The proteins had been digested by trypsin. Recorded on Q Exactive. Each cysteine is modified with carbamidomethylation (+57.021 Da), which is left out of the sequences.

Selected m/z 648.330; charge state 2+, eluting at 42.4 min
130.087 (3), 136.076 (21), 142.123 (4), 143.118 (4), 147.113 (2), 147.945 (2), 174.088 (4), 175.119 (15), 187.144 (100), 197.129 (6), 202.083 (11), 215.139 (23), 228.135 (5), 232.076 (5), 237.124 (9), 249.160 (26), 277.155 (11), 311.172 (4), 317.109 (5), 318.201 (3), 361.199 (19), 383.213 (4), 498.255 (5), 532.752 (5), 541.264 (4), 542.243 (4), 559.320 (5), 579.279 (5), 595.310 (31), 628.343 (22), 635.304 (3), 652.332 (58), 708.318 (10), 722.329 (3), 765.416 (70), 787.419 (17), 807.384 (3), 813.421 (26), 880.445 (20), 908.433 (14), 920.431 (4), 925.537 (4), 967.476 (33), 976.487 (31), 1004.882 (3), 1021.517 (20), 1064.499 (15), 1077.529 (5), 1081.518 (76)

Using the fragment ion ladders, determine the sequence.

The 2+ precursor ion, m/z 648.330, has neutral mass 1294.645 Da.

Series: y; read from: C-terminus; start: water plus a proton (19.018):
y1 175.119: +156.101 = R
y2 361.199: +186.080 = W
y3 498.255: +137.056 = H
y4 595.310: +97.055 = P
y5 652.332: +57.022 = G
y6 765.416: +113.084 = L/I
y7 880.445: +115.029 = D
y8 967.476: +87.031 = S
y9 1081.518: +114.042 = N
MH+ - last y ion: 214.13 = possibly L/I + T (order not shown)

Result: [214.13 Da]NSDLGPHWR, incomplete where a mass is shown. Mass does not tell L from I, so L stands for either.

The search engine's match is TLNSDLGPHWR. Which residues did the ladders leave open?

Gap 214.13 -> TL (214.132)
The whole peptide comes to 1294.642 Da, against 1294.645 measured.

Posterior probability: 0.99
Ion assignments: 174.09 -> int. NS-28; 175.12 -> y1; 187.14 -> a2; 197.13 -> b2-18; 202.08 -> int. NS; 215.14 -> b2; 228.14 -> int. LN; 311.17 -> b3-18; 317.11 -> int. NSD; 361.20 -> y2; 383.21 -> y6^2+; 498.26 -> y3; 532.75 -> y9-17^2+; 541.26 -> y9^2+; 595.31 -> y4; 635.30 -> y5-17; 652.33 -> y5; 765.42 -> y6; 880.45 -> y7; 967.48 -> y8; 1064.50 -> y9-17; 1081.52 -> y9